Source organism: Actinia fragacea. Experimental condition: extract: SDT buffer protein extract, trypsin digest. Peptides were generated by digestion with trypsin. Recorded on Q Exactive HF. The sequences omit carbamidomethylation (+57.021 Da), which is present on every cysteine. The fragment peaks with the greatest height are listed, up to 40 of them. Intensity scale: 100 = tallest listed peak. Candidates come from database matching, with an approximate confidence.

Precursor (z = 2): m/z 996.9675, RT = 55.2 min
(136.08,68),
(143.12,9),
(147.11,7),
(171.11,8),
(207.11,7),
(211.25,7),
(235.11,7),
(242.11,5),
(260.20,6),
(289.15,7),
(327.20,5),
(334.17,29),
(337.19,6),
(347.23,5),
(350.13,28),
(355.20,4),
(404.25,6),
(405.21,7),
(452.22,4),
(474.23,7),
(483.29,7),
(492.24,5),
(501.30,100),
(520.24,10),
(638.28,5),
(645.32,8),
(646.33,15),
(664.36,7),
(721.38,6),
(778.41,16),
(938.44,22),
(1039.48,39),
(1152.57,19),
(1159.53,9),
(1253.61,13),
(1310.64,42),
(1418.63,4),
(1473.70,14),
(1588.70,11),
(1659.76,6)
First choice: GIYADYGTLTCGGYPGSIK
Confidence in the match: 99%
Mods: only the fixed ones
Error: -4.7 ppm
Explained intensity: 85%
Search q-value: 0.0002
Source protein: Alpha-galactosidase (LOC116299921, A0A6P8I8V6)
Residues the ladder does not order: G1-I2
Assignments:
- imm(Y), 136.08
- a2+, 143.12
- y1+, 147.11
- b2+, 171.11
- YA-CO internal, 207.11
- YA internal, 235.11
- PGS internal, 242.11
- y2+, 260.20
- b3+, 334.17
- y3+, 347.23
- YAD internal, 350.13
- PGSI internal, 355.20
- y4+, 404.25
- b4+, 405.21
- y5-H2O+, 483.29
- a5+, 492.24
- y5+, 501.30
- b5+, 520.24
- y6+, 664.36
- y7+, 721.38
- y8+, 778.41
- y9+, 938.44
- y10+, 1039.48
- y11+, 1152.57
- y12+, 1253.61
- y13+, 1310.64
- y14+, 1473.70
- y16+, 1659.76